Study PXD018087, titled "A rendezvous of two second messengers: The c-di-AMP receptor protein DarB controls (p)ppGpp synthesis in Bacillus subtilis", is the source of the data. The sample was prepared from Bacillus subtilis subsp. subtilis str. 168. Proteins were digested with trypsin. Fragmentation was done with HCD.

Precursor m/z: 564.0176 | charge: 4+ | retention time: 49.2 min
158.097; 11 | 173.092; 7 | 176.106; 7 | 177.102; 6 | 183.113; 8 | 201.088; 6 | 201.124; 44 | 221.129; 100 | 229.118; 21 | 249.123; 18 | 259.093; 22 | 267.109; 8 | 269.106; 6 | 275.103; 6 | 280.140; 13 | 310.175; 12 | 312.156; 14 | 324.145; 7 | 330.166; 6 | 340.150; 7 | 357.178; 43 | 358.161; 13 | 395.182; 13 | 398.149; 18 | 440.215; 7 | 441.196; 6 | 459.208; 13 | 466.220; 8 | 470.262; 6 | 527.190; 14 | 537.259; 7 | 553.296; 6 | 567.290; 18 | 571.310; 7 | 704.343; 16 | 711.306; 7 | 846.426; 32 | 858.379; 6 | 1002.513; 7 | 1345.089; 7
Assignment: TFEMHEIAEYGVAAHWAYK - 0.90
Calculated monoisotopic mass: 2252.0361 Da
Precursor mass error: +2.3 ppm
Matched intensity: 46%
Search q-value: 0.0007
Protein: GTP pyrophosphokinase (relA, O54408)
Residues: 329-347
Taxon: Bacillus subtilis
Peak annotations:
158.097; 11 unknown | 173.092; 7 unknown | 176.106; 7 unknown | 177.102; 6 unknown | 183.113; 8 unknown | 201.088; 6 unknown | 201.124; 44 unknown | 221.129; 100 a2 | 229.118; 21 unknown | 249.123; 18 b2 | 259.093; 22 unknown | 267.109; 8 unknown | 269.106; 6 unknown | 275.103; 6 unknown | 280.140; 13 AAH internal | 310.175; 12 y2 | 312.156; 14 unknown | 324.145; 7 unknown | 330.166; 6 unknown | 340.150; 7 unknown | 357.178; 43 unknown | 358.161; 13 unknown | 395.182; 13 AHW internal | 398.149; 18 EMH internal | 440.215; 7 unknown | 441.196; 6 unknown | 459.208; 13 unknown | 466.220; 8 AAHW internal | 470.262; 6 unknown | 527.190; 14 EMHE internal | 537.259; 7 unknown | 553.296; 6 unknown | 567.290; 18 y4 | 571.310; 7 unknown | 704.343; 16 y5 | 711.306; 7 unknown | 846.426; 32 y7 | 858.379; 6 unknown | 1002.513; 7 y9 | 1345.089; 7 unknown